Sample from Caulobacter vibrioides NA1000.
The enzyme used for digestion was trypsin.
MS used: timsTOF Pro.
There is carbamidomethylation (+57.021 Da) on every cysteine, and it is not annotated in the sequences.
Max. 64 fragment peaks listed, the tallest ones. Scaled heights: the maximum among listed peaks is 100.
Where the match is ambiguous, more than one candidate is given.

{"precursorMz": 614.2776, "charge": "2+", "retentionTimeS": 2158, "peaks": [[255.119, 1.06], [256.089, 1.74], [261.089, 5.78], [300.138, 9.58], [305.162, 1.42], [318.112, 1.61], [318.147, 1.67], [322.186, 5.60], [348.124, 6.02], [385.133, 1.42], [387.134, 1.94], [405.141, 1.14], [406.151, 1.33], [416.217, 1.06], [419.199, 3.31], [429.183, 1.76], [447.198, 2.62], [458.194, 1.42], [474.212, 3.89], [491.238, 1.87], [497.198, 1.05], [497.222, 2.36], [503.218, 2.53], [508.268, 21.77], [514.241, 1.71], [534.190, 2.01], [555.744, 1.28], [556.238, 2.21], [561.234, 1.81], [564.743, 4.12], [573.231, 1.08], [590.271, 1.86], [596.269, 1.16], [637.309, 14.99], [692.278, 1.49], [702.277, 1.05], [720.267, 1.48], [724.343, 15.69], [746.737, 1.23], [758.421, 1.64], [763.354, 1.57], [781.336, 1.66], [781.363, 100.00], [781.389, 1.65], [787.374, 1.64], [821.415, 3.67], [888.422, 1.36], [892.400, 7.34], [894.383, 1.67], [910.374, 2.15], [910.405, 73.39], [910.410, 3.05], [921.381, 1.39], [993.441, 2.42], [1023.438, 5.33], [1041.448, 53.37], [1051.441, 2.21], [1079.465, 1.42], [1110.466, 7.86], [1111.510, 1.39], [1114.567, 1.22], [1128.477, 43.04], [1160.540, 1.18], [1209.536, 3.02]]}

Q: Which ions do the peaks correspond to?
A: y2 +FR 322.186; y3 +W 508.268; y4 +E 637.309; y5 +S 724.343; y6 +G 781.363; y7 +E 910.405; y8 +M 1041.448; y9 +S 1128.477; y9++ 564.743; b3 +VSM 318.147; y2-NH3 305.162; y3-NH3 491.238; y6-H2O 763.354; y7-H2O 892.400; y8-H2O 1023.438; y9-H2O 1110.466; b3-H2O 300.138; b4-H2O 429.183; b6-H2O 573.231; b7-H2O 702.277; internal-ME 261.089; internal-MEG 318.112; internal-SME 348.124; internal-SMEG 405.141

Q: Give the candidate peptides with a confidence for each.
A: VSMEGSEWFR - confident